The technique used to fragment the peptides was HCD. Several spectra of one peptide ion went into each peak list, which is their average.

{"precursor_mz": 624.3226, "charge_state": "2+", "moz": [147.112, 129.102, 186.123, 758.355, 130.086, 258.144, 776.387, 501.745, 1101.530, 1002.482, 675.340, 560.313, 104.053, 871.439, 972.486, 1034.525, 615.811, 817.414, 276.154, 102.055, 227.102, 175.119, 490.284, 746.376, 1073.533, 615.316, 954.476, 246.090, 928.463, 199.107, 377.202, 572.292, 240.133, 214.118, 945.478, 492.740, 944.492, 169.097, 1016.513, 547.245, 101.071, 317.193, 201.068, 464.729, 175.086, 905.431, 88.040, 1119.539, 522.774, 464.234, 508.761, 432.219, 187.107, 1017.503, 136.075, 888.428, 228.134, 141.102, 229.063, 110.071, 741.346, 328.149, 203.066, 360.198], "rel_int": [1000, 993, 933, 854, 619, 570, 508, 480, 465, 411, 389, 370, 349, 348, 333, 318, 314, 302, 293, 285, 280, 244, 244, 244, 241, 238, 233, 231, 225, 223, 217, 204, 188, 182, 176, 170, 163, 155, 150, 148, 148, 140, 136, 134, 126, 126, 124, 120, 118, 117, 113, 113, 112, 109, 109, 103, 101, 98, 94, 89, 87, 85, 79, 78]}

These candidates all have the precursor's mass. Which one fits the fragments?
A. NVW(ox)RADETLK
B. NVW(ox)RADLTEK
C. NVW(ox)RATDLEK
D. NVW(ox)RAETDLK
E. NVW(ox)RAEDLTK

The answer is B.

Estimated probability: 0.99
Peaks accounted for: [(147.112, "y1"), (129.102, "y1-H2O"), (186.123, "a2"), (758.355, "b6"), (130.086, "y1-NH3"), (258.144, "y2-H2O"), (1101.530, "b9"), (871.439, "b7"), (972.486, "b8"), (1034.525, "y8"), (615.811, "precursor-NH3(2+)"), (276.154, "y2"), (102.055, "Imm-E"), (490.284, "y4"), (1073.533, "a9"), (615.316, "precursor-H2O(2+)"), (954.476, "b8-H2O"), (377.202, "y3"), (572.292, "b4"), (214.118, "b2"), (944.492, "a8"), (1016.513, "y8-H2O"), (88.040, "Imm-D"), (508.761, "y8-H2O(2+)"), (1017.503, "y8-NH3")]